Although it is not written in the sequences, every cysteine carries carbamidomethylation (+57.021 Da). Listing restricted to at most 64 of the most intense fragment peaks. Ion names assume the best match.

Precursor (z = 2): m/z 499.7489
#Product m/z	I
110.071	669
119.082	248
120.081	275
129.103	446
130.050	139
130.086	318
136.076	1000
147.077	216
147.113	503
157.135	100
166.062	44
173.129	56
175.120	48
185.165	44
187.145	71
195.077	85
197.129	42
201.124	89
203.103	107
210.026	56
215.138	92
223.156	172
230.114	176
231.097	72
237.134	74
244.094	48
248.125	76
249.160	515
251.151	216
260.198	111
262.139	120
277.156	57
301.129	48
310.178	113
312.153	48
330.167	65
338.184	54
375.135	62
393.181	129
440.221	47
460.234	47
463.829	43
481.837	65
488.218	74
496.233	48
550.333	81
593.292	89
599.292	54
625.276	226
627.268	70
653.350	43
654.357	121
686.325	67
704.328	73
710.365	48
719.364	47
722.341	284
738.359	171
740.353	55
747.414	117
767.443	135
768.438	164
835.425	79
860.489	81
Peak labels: 147.113 -> y1, 262.139 -> y2, 393.181 -> y3, 593.292 -> y5, 722.341 -> y6, 835.425 -> y7, 277.156 -> b2, 129.103 -> y1-18, 130.086 -> y1-17, 704.328 -> y6-18, 249.160 -> a2, 330.167 -> internal IES, 136.076 -> Imm-Y
ID: YIESIMDK
Assignment confidence: 0.99
Mods: none; Chemical formula: C44H71N9O15S; Matched intensity: 40%; Residues whose order the peaks leave open: S4-I5

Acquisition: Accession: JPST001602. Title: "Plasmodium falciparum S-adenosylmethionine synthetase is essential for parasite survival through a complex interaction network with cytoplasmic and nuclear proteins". Recorded for this sample: organism: Plasmodium falciparum; strain: NF54; extract: streptavidin pull-down of biotinylated proteins; method: nanoLC-MS/MS Orbitrap Exploris 480 DDA positive mode. Proteins were subjected to digestion with trypsin. The method of fragmentation was HCD.